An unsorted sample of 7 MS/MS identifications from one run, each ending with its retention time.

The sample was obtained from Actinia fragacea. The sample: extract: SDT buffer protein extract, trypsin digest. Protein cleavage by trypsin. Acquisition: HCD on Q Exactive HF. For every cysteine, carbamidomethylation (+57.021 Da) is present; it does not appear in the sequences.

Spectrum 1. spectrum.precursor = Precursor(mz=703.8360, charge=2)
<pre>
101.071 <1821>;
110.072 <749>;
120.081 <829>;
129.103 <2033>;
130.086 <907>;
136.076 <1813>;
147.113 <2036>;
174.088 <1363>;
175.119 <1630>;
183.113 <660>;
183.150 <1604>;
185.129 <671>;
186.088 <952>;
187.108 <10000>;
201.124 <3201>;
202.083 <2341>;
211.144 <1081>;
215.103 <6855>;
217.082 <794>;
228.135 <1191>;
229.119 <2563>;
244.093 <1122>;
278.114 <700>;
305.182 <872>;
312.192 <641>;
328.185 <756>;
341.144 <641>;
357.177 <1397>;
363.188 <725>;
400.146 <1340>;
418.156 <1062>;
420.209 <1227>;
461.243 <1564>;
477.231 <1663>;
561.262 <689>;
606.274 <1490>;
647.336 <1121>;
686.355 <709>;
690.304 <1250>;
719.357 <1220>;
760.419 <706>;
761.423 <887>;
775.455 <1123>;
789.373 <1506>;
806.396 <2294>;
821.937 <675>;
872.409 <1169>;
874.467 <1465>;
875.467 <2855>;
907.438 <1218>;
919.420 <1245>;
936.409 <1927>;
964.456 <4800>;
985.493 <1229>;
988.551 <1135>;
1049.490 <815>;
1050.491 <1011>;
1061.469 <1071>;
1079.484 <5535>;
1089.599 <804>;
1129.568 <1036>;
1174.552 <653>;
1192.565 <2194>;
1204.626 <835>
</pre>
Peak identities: {"147.11": "y_1 +K", "363.19": "y_3 +SE", "477.23": "y_4 +N", "606.27": "y_5 +E", "719.36": "y_6 +L", "806.40": "y_7 +S", "907.44": "y_8 +T", "964.46": "y_9 +G", "1079.48": "y_10 +D", "1192.57": "y_11 +L", "215.10": "b_2 +DV", "328.19": "b_3 +L", "129.10": "y_1-18", "130.09": "y_1-17", "1061.47": "y_10-18", "1174.55": "y_11-18", "187.11": "a_2", "174.09": "internal NS-28", "183.11": "internal SL-18", "201.12": "internal SL", "202.08": "internal NS", "217.08": "internal SE", "229.12": "internal LD", "244.09": "internal EN", "357.18": "internal LEN"}
Ranking: {"DVLDGTSLENSEK": "99%"}
Elution time: 39.2 minutes

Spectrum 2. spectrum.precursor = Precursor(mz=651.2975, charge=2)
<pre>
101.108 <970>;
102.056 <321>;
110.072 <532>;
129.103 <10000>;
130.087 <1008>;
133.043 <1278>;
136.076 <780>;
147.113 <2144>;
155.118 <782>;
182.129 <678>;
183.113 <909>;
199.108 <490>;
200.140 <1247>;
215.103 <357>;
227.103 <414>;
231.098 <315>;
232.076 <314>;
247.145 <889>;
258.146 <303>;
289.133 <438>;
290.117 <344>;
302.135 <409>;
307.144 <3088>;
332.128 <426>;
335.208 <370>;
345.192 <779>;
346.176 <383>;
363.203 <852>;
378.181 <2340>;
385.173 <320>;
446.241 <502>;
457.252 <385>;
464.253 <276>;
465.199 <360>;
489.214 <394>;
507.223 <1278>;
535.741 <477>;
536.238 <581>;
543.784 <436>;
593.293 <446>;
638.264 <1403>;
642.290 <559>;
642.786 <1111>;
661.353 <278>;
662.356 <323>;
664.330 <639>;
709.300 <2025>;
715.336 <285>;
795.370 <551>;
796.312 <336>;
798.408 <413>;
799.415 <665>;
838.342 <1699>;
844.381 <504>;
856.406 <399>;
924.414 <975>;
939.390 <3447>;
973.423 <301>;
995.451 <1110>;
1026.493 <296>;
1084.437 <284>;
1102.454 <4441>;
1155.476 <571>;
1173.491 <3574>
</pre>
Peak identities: {"147.11": "y_1 +K", "307.14": "y_2 +C", "378.18": "y_3 +A", "507.22": "y_4 +E", "638.26": "y_5 +M", "709.30": "y_6 +A", "838.34": "y_7 +E", "939.39": "y_8 +T", "1102.45": "y_9 +Y", "1173.49": "y_10 +A", "200.14": "b_2 +KA", "363.20": "b_3 +Y", "464.25": "b_4 +T", "593.29": "b_5 +E", "664.33": "b_6 +A", "795.37": "b_7 +M", "924.41": "b_8 +E", "995.45": "b_9 +A", "1155.48": "b_10 +C", "129.10": "y_1-18", "130.09": "y_1-17", "289.13": "y_2-18", "290.12": "y_2-17", "489.21": "y_4-18", "1084.44": "y_9-18", "182.13": "b_2-18", "183.11": "b_2-17", "345.19": "b_3-18", "346.18": "b_3-17", "446.24": "b_4-18", "101.11": "a_1", "335.21": "a_3", "642.29": "precursor-18^2", "642.79": "precursor-17^2", "231.10": "internal TE", "232.08": "internal AC", "302.14": "internal TEA", "332.13": "internal EAM", "465.20": "internal AYTE", "102.06": "imm(E)", "133.04": "imm(C(cam))", "136.08": "imm(Y)"}
Ranking: {"KAYTEAMEACK": "99%"}
Elution time: 13.8 minutes

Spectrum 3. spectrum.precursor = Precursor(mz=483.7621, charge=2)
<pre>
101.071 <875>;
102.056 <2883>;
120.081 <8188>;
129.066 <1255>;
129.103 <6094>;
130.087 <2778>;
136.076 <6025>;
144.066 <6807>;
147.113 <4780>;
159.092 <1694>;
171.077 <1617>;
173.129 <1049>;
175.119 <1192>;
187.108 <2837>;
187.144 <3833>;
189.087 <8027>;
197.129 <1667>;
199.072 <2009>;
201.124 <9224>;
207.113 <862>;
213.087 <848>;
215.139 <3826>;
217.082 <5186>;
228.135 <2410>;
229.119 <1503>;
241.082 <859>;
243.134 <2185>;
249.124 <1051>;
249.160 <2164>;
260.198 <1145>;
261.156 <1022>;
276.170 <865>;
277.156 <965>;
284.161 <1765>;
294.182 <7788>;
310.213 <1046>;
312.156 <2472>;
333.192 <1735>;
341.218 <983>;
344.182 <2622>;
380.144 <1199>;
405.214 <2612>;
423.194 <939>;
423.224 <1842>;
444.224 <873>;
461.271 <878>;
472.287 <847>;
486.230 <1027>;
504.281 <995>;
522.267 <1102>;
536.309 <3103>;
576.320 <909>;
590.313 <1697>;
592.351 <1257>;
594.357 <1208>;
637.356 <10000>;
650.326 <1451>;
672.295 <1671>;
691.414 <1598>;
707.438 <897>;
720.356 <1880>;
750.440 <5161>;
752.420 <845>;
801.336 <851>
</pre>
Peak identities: {"147.11": "y_1 +K", "294.18": "y_2 +F", "423.22": "y_3 +E", "536.31": "y_4 +L", "637.36": "y_5 +T", "750.44": "y_6 +I", "217.08": "b_2 +DT", "129.10": "y_1-18", "130.09": "y_1-17", "276.17": "y_2-18", "277.16": "y_2-17", "405.21": "y_3-18", "199.07": "b_2-18", "312.16": "b_3-18", "189.09": "a_2", "187.14": "internal TI-28", "197.13": "internal TI-18", "215.14": "internal TI", "243.13": "internal LE", "344.18": "internal TLE", "102.06": "imm(E)", "120.08": "imm(F)"}
Ranking: {"DTITLEFK": "99%"}
Elution time: 48.5 minutes

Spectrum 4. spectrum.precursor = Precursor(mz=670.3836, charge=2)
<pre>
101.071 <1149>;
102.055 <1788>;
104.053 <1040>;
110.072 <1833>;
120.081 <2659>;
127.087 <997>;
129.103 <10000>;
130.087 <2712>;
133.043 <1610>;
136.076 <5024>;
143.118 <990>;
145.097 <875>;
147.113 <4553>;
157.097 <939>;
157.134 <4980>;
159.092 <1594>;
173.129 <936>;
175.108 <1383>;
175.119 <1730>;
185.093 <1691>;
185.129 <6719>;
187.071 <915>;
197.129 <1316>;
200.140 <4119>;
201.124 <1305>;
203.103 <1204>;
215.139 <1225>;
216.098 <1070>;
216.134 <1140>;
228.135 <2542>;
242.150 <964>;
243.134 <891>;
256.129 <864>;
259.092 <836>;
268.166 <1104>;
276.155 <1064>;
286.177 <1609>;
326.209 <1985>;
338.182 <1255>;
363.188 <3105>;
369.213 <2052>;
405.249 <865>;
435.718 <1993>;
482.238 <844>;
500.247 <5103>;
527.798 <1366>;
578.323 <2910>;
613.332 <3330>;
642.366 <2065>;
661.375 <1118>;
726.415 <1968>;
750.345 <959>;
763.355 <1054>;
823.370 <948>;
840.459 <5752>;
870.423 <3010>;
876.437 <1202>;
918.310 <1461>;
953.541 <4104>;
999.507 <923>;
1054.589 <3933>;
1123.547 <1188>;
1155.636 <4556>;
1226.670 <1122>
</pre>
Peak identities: {"147.11": "y_1 +K", "276.16": "y_2 +E", "363.19": "y_3 +S", "500.25": "y_4 +H", "613.33": "y_5 +L", "726.42": "y_6 +L", "840.46": "y_7 +N", "953.54": "y_8 +L", "1054.59": "y_9 +T", "527.80": "y_9^2", "1155.64": "y_10 +T", "578.32": "y_10^2", "1226.67": "y_11 +A", "185.13": "b_2 +LA", "286.18": "b_3 +T", "129.10": "y_1-18", "130.09": "y_1-17", "482.24": "y_4-18", "268.17": "b_3-18", "369.21": "b_4-18", "157.13": "a_2", "661.38": "precursor-18^2", "175.11": "internal TT-28", "185.09": "internal TT-18", "197.13": "internal TL-18", "200.14": "internal LN-28", "203.10": "internal TT", "215.14": "internal TL", "228.14": "internal LN", "338.18": "internal LHS", "102.06": "imm(E)", "110.07": "imm(H)"}
Ranking: {"LATTLNLLHSEK": "99%"}
Elution time: 35.8 minutes

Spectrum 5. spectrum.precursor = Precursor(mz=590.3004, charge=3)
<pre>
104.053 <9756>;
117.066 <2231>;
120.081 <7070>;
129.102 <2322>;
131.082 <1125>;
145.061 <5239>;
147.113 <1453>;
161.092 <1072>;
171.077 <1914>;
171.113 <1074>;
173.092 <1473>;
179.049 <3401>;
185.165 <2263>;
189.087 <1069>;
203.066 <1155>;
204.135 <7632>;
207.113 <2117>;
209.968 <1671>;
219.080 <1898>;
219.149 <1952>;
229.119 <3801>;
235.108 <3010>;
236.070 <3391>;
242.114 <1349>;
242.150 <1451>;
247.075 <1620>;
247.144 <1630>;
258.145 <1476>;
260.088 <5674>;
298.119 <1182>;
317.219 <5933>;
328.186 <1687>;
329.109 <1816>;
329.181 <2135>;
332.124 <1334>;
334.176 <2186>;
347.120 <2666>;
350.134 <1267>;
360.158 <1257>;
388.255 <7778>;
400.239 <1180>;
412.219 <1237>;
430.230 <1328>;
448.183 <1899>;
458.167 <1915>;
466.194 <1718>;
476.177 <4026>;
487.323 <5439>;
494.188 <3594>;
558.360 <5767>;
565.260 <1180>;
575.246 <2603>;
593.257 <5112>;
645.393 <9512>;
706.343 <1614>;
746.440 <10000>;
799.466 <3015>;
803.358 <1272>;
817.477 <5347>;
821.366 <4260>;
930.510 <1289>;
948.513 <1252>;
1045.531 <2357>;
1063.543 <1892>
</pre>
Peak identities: {"147.11": "y_1 +K", "204.14": "y_2 +G", "317.22": "y_3 +L", "388.26": "y_4 +A", "487.32": "y_5 +V", "558.36": "y_6 +A", "645.39": "y_7 +S", "746.44": "y_8 +T", "817.48": "y_9 +A", "948.51": "y_10 +M", "1063.54": "y_11 +D", "145.06": "b_2 +SG", "260.09": "b_3 +D", "347.12": "b_4 +S", "494.19": "b_5 +F", "593.26": "b_6 +V", "706.34": "b_7 +L", "821.37": "b_8 +D", "129.10": "y_1-18", "799.47": "y_9-18", "400.24": "y_9-18^2", "930.51": "y_10-18", "1045.53": "y_11-18", "329.11": "b_4-18", "476.18": "b_5-18", "575.25": "b_6-18", "803.36": "b_8-18", "117.07": "a_2", "466.19": "a_5", "565.26": "a_6", "161.09": "internal TS-28", "171.08": "internal TS-18", "171.11": "internal AV", "173.09": "internal AT", "189.09": "internal TS", "203.07": "internal DS", "207.11": "internal SF-28", "219.08": "internal DM-28", "219.15": "internal FV-28", "229.12": "internal LD", "235.11": "internal SF", "242.15": "internal AVA", "247.08": "internal DM", "247.14": "internal FV", "258.15": "internal SAV", "328.19": "internal VLD", "329.18": "internal SAVA", "332.12": "internal DSF-18", "334.18": "internal SFV", "350.13": "internal DSF", "360.16": "internal LDM", "104.05": "imm(M)", "120.08": "imm(F)"}
Ranking: {"SGDSFVLDMATSAVALGK": "99%"}
Elution time: 74.9 minutes

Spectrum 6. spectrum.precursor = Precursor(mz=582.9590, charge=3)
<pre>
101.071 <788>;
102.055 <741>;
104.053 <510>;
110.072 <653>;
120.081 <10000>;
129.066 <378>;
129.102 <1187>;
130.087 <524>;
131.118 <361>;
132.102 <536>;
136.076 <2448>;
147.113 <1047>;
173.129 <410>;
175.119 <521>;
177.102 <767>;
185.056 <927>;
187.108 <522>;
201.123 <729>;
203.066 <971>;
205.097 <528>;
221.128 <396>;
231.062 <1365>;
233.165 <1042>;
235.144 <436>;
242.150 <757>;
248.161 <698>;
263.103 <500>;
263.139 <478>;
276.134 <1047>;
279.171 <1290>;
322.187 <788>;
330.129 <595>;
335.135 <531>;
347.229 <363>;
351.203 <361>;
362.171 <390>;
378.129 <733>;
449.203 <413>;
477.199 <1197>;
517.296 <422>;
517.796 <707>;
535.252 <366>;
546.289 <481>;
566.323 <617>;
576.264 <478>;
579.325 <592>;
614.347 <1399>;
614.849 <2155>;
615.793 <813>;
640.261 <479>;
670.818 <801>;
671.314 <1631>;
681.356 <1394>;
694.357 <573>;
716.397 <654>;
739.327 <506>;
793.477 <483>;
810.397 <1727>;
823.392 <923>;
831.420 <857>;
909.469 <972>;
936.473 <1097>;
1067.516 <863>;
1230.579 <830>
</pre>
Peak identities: {"175.12": "y_1 +R", "322.19": "y_2 +F", "579.33": "y_4 +KE", "694.36": "y_5 +D", "823.39": "y_6 +E", "936.47": "y_7 +L", "1067.52": "y_8 +M", "1230.58": "y_9 +Y", "615.79": "y_9^2", "129.07": "b_2 +AG", "276.13": "b_3 +F", "670.82": "y_10-18^2", "671.31": "y_10-17^2", "101.07": "a_2", "177.10": "internal GF-28", "205.10": "internal GF", "242.15": "internal IQ", "102.06": "imm(E)", "104.05": "imm(M)", "120.08": "imm(F)", "136.08": "imm(Y)"}
Ranking: {"AGFIQYMLEDKEFR": "99%"}
Elution time: 64.5 minutes

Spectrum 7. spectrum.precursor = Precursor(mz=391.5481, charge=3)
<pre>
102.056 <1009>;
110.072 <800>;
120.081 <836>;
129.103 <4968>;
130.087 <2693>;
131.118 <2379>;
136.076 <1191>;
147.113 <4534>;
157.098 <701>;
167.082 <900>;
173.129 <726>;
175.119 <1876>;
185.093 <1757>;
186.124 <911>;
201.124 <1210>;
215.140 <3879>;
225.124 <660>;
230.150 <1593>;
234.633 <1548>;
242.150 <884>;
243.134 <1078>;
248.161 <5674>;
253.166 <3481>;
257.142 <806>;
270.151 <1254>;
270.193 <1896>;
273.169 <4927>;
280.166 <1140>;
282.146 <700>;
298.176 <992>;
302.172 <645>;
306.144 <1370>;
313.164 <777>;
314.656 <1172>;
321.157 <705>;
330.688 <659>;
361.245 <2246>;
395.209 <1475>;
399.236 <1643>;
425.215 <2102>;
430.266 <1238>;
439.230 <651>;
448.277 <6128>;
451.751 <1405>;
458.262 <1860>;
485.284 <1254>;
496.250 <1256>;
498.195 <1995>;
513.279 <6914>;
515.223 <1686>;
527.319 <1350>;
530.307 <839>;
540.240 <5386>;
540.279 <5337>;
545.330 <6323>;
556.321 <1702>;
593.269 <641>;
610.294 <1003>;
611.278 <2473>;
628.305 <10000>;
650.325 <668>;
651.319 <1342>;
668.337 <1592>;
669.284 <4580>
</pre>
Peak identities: {"147.11": "y_1 +K", "248.16": "y_2 +T", "361.25": "y_3 +L", "448.28": "y_4 +S", "545.33": "y_5 +P", "273.17": "y_5^2", "270.19": "b_2 +LR", "399.24": "b_3 +E", "513.28": "b_4 +N", "257.14": "b_4^2", "628.31": "b_5 +D", "314.66": "b_5^2", "129.10": "y_1-18", "130.09": "y_1-17", "230.15": "y_2-18", "430.27": "y_4-18", "527.32": "y_5-18", "253.17": "b_2-17", "496.25": "b_4-17", "610.29": "b_5-18", "611.28": "b_5-17", "306.14": "b_5-17^2", "485.28": "a_4", "157.10": "internal PS-28", "167.08": "internal PS-18", "173.13": "internal SL-28", "185.09": "internal PS", "201.12": "internal SL", "215.14": "internal LT", "280.17": "internal PSL-18", "298.18": "internal PSL", "302.17": "internal SLT", "515.22": "internal REND", "102.06": "imm(E)"}
Ranking: {"LRENDPSLTK": "99%"}
Elution time: 12.9 minutes